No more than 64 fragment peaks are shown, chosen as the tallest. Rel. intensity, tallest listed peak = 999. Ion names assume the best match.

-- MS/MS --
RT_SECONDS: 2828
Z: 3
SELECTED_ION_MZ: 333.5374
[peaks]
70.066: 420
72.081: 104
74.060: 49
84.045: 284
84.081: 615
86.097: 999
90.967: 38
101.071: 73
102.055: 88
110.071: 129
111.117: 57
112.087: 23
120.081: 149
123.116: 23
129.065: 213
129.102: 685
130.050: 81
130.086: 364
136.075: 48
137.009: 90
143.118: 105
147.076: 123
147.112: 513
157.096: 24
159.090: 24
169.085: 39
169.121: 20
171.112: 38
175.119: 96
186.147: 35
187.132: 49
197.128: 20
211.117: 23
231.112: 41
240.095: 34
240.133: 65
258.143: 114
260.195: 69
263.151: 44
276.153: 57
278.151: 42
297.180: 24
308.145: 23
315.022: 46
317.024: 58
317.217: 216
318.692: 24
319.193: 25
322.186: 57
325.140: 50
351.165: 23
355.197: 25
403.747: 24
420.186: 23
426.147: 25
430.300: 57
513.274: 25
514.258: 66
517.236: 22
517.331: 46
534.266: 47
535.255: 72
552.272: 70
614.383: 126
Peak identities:
86.097,imm. L/I
129.102,y1-18
84.081,imm. K-17
147.112,y1
70.066,imm. P
130.086,y1-17
84.045,imm. Q-17
317.217,y3
614.383,y6
258.143,int SLG
143.118,int LG-28
101.071,a1
552.272,b5-17
260.195,y2
240.133,int SLG-18
430.300,y4
74.060,y1^2+
517.331,y5
171.112,int LG
240.095,b2-17
355.197,int PSLG
ID: QQKPSLGIK
Assignment confidence: near certain, 99%
Modifications: none
Monoisotopic mass: 997.5920 Da
Error: -1.7 ppm
Bonds covered: 6 of 8
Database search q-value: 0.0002
Order taken from the database: Q1-K3

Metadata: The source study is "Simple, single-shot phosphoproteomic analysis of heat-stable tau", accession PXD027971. Organisms in this study: Macaca mulatta and Rattus norvegicus. The digesting enzyme was trypsin. Measurements were performed with Q Exactive as the instrument.